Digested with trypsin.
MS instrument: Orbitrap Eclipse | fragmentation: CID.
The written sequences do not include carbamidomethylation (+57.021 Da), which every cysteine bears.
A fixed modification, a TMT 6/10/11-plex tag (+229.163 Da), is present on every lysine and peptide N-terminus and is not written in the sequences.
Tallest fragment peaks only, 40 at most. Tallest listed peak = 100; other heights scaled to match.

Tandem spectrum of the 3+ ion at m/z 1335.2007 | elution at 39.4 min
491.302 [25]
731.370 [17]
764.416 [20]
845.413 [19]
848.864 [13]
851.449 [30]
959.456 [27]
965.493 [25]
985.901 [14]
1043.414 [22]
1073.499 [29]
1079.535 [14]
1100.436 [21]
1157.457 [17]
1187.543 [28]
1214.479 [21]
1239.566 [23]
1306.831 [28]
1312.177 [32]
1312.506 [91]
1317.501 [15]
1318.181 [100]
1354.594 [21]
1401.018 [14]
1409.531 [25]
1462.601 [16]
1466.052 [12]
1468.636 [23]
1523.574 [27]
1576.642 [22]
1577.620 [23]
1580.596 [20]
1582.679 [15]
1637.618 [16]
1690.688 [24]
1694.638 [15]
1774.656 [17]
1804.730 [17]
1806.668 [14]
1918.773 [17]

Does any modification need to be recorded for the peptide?
None to report.

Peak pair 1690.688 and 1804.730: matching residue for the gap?
Peak-to-peak difference 114.042; matches asparagine (N), residue mass 114.043.

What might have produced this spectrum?
1) NICNNNNNDCNNNNDCNNNNDCNNSCIDK (0.99)

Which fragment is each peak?
491.30 y2 | 764.42 y4 | 851.45 y5 | 965.49 y6 | 1079.54 y7 | 1239.57 y8 | 1354.59 y9 | 1468.64 y10 | 1582.68 y11 | 848.86 y12 2+ | 985.90 y14 2+ | 1043.41 y15 2+ | 1100.44 y16 2+ | 1157.46 y17 2+ | 1214.48 y18 2+ | 1466.05 y22 2+ | 731.37 b4 | 845.41 b5 | 959.46 b6 | 1073.50 b7 | 1187.54 b8 | 1462.60 b10 | 1576.64 b11 | 1690.69 b12 | 1804.73 b13 | 1918.77 b14

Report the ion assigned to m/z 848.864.
m/z 848.864 = y12 2+; the last 12 residues (NNNDCNNSCIDK), charge 2+.

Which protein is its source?
Uncharacterized protein (PF3D7_0916400, C0H539), residues 1824 to 1852.

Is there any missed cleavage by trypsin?
Missed sites: 0.